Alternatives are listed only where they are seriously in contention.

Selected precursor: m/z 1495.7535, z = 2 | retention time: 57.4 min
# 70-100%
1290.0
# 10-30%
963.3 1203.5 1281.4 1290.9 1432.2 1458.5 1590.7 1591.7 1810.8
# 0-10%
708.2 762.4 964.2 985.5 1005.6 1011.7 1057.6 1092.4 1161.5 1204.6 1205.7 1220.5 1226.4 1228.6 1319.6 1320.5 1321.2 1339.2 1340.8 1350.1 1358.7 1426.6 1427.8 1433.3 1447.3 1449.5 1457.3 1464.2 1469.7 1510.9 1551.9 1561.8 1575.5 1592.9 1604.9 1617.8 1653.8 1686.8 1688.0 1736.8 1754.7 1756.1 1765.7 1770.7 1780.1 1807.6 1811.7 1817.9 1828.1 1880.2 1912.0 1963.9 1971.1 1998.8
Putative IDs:
  AGGAGVPAFYTSTGYGTLVQEGGSPIKYNK	90%
Elemental formula: C135H204N34O43; Theoretical neutral mass: 2989.4822 Da; Share of listed intensity explained: 45%; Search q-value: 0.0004; From protein: Succinyl-CoA:3-ketoacid coenzyme A transferase 1, mitochondrial (Oxct1, Q9D0K2); Location: 147-176; Protein's organism: Mus musculus; Precursor neutral mass: 2989.492 Da; Order not shown by the fragments: A1-G5, P7-A8, F9-T11, G14-Y15, G16-L18, G22-S24, P25-K30
Annotation:
mz,ion
762.4,y6
963.3,y9
964.2,y9 13C
1092.4,y10
1203.5,y11-NH3
1204.6,y11-NH3 13C
1205.7,y22++
1220.5,y11
1290.0,y24++
1319.6,y12
1320.5,y12 13C
1339.2,y25++
1590.7,y15
1653.8,b18-H2O
1736.8,y16-NH3
1770.7,b19
1810.8,y17
1811.7,y17 13C
1912.0,y18
1998.8,y19

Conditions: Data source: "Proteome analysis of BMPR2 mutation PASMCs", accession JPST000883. Organism(s): Mus musculus. Conditions of this sample: material: pulmonary artery smooth muscle cells; treatment: hypoxia. Proteins were subjected to digestion with trypsin. The instrument used was Orbitrap Fusion ETD. Fragment tolerance: 0.5 m/z.